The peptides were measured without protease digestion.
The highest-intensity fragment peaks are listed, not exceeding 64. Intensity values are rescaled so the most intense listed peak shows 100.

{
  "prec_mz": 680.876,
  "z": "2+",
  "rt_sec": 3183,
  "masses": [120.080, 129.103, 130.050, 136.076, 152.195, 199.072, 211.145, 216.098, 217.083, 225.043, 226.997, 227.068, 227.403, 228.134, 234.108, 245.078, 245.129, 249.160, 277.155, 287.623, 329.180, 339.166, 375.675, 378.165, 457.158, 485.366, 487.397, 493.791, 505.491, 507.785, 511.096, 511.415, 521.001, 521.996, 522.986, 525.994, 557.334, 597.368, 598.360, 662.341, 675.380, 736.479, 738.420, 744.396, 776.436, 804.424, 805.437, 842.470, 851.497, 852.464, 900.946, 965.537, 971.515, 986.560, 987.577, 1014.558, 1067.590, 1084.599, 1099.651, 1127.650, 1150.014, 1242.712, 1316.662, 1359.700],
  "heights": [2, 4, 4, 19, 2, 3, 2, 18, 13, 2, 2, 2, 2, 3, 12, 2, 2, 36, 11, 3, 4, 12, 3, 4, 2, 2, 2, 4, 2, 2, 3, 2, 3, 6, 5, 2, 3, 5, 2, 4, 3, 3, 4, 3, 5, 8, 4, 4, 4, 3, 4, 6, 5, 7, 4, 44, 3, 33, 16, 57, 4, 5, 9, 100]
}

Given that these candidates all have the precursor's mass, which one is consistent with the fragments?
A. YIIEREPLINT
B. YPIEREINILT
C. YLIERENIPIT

The answer is A.

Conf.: very high, 99%
Fragment matches:
ion	m/z
b9	1127.650
b8	1014.558
a2	249.160
y9	1084.599
immonium Y	136.076
y2-H2O	216.098
a9	1099.651
y2-NH3	217.083
y2	234.108
b2	277.155
b6	804.424
a8	986.560
y8	971.515
y3-H2O	329.180
y7	842.470
y5	557.334
int IN	228.134
b5	675.380
b8²⁺	507.785
int PL	211.145